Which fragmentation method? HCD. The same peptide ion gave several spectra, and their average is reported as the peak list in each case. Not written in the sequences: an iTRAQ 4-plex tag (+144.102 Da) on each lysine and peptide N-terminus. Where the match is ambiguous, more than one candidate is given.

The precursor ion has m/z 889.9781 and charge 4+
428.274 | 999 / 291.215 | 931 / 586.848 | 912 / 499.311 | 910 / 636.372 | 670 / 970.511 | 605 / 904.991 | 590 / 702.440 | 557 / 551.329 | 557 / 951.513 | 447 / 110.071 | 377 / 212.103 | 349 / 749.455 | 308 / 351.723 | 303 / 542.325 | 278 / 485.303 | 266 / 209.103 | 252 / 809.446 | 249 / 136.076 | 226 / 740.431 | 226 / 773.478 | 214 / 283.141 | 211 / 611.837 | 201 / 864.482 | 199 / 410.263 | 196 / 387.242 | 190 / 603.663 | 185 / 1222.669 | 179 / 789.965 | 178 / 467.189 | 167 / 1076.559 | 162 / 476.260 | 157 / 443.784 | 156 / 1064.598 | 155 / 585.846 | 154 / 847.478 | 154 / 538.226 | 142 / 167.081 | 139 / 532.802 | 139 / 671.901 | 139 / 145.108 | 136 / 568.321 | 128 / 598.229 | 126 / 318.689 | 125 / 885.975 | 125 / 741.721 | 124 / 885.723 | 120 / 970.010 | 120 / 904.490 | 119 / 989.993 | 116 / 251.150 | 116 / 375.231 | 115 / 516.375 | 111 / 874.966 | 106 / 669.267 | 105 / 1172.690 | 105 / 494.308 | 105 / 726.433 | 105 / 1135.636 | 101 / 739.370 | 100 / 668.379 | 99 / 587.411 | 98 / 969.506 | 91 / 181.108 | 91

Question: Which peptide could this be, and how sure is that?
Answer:
1. KVADALTNAVAHVDDMPNALSALSDLHAHK (99%)

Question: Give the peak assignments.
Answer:
m/z 428.274: y2
m/z 291.215: y1
m/z 586.848: b9 2+
m/z 499.311: y3
m/z 636.372: y4
m/z 970.511: b16 2+
m/z 904.991: b15 2+
m/z 702.440: b4
m/z 551.329: b8 2+
m/z 951.513: y7
m/z 110.071: imm. H
m/z 212.103: internal PN
m/z 749.455: y5
m/z 351.723: b4 2+
m/z 542.325: b8-H2O 2+
m/z 485.303: b7-H2O 2+
m/z 209.103: internal AH
m/z 809.446: y14 2+
m/z 740.431: b12 2+
m/z 773.478: b5
m/z 283.141: internal PNA
m/z 611.837: y10 2+
m/z 864.482: y6
m/z 410.263: y2-H2O
m/z 387.242: b5 2+
m/z 603.663: b15 3+
m/z 1222.669: y10
m/z 789.965: b13 2+
m/z 467.189: internal HVDD
m/z 476.260: y7 2+
m/z 443.784: b6 2+
m/z 1064.598: y8
m/z 847.478: b14 2+
m/z 532.802: y8 2+
m/z 671.901: b11 2+
m/z 145.108: intact tag
m/z 568.321: y9 2+
m/z 318.689: y4 2+
m/z 885.975: parent-NH3 4+ M+1
m/z 885.723: parent-NH3 4+
m/z 989.993: y17 2+
m/z 251.150: internal LH
m/z 375.231: y5 2+
m/z 516.375: b2
m/z 874.966: y15 2+
m/z 1172.690: b9
m/z 494.308: b7 2+
m/z 1135.636: y9
m/z 668.379: y11 2+
m/z 587.411: b3
m/z 181.108: internal AH-CO

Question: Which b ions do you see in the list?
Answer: b2, b3, b4, b5, b6, b7, b8, b9, b11, b12, b13, b14, b15 and b16.